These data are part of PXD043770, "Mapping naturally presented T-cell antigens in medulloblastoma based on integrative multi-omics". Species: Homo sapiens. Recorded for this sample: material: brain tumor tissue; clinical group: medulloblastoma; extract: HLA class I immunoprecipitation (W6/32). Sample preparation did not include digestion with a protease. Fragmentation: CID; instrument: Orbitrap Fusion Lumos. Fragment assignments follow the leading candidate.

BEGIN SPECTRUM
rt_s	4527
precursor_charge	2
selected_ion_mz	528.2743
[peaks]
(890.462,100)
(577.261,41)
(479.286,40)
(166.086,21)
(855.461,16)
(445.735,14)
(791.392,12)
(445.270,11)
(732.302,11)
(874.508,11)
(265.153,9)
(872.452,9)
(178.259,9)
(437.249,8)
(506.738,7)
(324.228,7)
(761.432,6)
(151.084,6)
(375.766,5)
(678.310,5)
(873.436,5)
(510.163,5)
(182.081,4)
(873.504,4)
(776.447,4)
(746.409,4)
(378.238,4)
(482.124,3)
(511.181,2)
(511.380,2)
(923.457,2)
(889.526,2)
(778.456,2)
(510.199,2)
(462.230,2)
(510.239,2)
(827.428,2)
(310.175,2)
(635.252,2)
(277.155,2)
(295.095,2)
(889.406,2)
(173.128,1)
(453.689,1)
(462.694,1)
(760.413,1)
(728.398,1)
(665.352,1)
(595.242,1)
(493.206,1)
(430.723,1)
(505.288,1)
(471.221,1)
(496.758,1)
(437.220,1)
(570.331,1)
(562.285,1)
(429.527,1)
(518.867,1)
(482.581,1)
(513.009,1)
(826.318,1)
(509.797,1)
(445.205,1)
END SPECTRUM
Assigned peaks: {"166.086": "y1", "265.153": "y2", "378.238": "y3", "479.286": "y4", "665.352": "y6", "277.155": "b2", "577.261": "b5", "678.310": "b6", "791.392": "b7", "890.462": "b8", "872.452": "b8-18", "873.436": "b8-17"}
Rank 1: IYNGETLVF (0.99)
Calculated monoisotopic mass: 1054.5335 Da
Error: +0.5 ppm
Share of listed intensity explained: 57%
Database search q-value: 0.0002
Protein: Prenylcysteine oxidase 1 (PCYOX1, Q9UHG3)
Location: 120-128
Taxon: Homo sapiens
Precursor neutral mass: 1054.534 Da
Order not shown by the fragments: I1-Y2, G4-E5